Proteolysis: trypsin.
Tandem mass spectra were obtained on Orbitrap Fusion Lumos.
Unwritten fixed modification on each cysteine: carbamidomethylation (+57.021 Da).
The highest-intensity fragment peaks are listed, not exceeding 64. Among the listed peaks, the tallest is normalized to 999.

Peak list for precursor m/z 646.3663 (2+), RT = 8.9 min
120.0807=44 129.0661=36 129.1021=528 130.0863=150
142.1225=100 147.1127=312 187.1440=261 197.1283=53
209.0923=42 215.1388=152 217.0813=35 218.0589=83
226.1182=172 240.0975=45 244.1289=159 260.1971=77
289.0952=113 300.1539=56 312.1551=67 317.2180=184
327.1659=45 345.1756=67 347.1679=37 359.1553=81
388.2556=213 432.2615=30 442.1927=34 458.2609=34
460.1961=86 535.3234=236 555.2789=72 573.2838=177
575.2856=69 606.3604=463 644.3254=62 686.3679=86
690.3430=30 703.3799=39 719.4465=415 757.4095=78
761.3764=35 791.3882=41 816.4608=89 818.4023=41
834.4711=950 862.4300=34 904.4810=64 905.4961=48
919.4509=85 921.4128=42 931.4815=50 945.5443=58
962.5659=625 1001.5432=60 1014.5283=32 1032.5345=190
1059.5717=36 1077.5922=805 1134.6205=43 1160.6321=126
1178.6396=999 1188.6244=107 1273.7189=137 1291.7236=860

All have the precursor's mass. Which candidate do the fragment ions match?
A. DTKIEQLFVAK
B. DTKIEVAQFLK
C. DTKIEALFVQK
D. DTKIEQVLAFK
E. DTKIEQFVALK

B, sequence DTKIEVAQFLK. Matches (b and y ions) = 6 for A, 11 for B, 5 for C, 5 for D and 8 for E.

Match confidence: high, 90%
Other possibilities: DTKIEVAFQLK - very low, 10%
Fragment assignments (best match):
| m/z | ion |
|---|---|
| 834.4711 | y(7) |
| 1291.7236 | precursor |
| 129.1021 | y(1)-18 |
| 606.3604 | y(5) |
| 147.1127 | y(1) |
| 535.3234 | y(4) |
| 1032.5345 | b(9) |
| 130.0863 | y(1)-17 |
| 816.4608 | y(7)-18 |
| 686.3679 | b(6) |
| 757.4095 | b(7) |
| 260.1971 | y(2) |
| 345.1756 | b(3) |
| 300.1539 | int. EVA |
| 327.1659 | b(3)-18 |
| 120.0807 | imm F |
| 217.0813 | b(2) |
| 458.2609 | b(4) |
| 1014.5283 | b(9)-18 |